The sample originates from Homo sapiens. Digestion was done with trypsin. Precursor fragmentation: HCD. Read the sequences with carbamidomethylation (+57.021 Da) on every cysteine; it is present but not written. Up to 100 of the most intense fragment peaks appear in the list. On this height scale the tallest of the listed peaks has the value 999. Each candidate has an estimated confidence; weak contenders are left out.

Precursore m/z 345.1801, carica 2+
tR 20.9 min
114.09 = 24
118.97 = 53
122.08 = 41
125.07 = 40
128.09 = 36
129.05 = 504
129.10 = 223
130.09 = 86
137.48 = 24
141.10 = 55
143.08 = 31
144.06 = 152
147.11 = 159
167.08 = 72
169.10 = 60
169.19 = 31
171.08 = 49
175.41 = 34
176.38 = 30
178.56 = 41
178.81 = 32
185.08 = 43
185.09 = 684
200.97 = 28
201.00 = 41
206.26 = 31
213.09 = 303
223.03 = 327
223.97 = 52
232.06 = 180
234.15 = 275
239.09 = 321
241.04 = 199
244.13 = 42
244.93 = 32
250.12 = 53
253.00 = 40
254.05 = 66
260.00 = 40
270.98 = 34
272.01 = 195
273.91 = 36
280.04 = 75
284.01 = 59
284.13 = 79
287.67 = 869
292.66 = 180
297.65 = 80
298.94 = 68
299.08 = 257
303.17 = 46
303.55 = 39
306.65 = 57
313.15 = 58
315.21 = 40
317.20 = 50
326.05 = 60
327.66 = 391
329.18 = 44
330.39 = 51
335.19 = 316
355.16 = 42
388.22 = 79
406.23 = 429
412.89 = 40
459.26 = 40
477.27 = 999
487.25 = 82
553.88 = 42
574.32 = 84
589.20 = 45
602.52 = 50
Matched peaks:
129.10 y1-18
130.09 y1-17
141.10 internal PA-28
143.08 internal AA
147.11 y1
169.10 internal PA
185.09 a2
213.09 b2
234.15 y2
244.13 internal AAT
284.13 b3
287.67 y6(2+)
335.19 y3
355.16 b4
388.22 y4-18
406.23 y4
459.26 y5-18
477.27 y5
574.32 y6
Peptide matches:
  DPAATSK: high
Modified residues: none
Elemental formula: C28H48N8O12
Theoretical neutral mass: 688.3392 Da
Share of listed intensity explained: 51%
Bonds covered: 6 of 6
Species: Homo sapiens
Neutral mass: 688.346 Da
Order taken from the database: none